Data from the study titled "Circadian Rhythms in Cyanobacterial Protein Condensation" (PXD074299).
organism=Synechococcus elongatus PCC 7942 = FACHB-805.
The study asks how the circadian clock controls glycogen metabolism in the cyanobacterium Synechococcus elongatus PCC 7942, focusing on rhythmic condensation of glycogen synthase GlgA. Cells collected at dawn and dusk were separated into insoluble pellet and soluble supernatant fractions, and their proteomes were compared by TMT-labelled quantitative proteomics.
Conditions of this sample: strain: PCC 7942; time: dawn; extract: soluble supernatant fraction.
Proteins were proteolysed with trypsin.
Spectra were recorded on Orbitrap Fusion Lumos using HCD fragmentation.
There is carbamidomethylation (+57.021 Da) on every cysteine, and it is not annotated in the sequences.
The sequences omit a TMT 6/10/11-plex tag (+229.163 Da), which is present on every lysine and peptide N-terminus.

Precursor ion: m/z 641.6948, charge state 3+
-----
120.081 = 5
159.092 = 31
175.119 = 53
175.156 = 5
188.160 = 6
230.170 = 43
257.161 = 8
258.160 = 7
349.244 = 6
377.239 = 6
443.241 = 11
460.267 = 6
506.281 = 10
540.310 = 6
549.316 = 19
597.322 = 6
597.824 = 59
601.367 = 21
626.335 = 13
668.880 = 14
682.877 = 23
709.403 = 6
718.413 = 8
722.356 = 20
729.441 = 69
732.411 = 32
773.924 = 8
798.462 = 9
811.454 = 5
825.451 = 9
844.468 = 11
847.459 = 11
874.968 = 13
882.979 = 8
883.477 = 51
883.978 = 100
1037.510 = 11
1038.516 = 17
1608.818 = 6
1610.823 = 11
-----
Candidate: FETDKN[Deamidated]GLVWVR
Conf.: 0.99
Mods: deamidation on N6 | Elemental formula: C83[13C]8H141N19[15N]2O24 | Calculated mass: 1922.0667 Da | Precursor mass error: -2.2 ppm | Backbone bonds with an ion: 10 of 11 | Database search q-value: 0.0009 | Neutral mass: 1922.063 Da | Order not shown by the fragments: T3-D4
Fragment ions: y1 = 175.119, y3 = 460.267, y6 = 729.441, y7 = 844.468, y8(2+) = 601.367, y10(2+) = 709.403, y11(2+) = 773.924, b1 = 377.239, b2 = 506.281, b4 = 722.356, b5(2+) = 540.310, b6(2+) = 597.824, b7(2+) = 626.335, b8(2+) = 682.877, b9(2+) = 732.411, b10(2+) = 825.451, y2-NH3 = 257.161, y3-NH3 = 443.241, a1 = 349.244, Imm-F = 120.081, Imm-W = 159.092, intact tag = 230.170